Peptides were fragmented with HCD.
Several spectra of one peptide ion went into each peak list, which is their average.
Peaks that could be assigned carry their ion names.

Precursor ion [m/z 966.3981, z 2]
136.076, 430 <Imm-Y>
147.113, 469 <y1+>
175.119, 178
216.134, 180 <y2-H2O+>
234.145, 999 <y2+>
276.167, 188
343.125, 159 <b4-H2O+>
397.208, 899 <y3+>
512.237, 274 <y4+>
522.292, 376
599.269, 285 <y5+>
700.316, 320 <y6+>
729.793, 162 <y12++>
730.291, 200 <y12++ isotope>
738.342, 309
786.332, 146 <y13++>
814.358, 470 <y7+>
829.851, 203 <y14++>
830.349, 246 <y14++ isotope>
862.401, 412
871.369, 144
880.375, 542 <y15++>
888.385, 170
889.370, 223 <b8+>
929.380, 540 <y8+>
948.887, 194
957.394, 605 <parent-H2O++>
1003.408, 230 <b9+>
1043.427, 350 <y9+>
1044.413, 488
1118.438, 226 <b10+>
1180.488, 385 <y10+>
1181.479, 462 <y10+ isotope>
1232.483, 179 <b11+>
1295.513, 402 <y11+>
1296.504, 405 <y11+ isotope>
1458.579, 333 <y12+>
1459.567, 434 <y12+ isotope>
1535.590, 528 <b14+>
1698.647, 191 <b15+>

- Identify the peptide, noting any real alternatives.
  GDTSLYDHNDNTSDYSK
P(correct): 99%

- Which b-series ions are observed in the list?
  b8, b9, b10, b11, b14 and b15.

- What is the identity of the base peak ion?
  m/z 234.145 = y2+; the last 2 residues (SK), charge 1+.

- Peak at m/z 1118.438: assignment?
  At m/z 1118.438 the ion is b10+, which denotes the first 10 residues (GDTSLYDHND), charge 1+.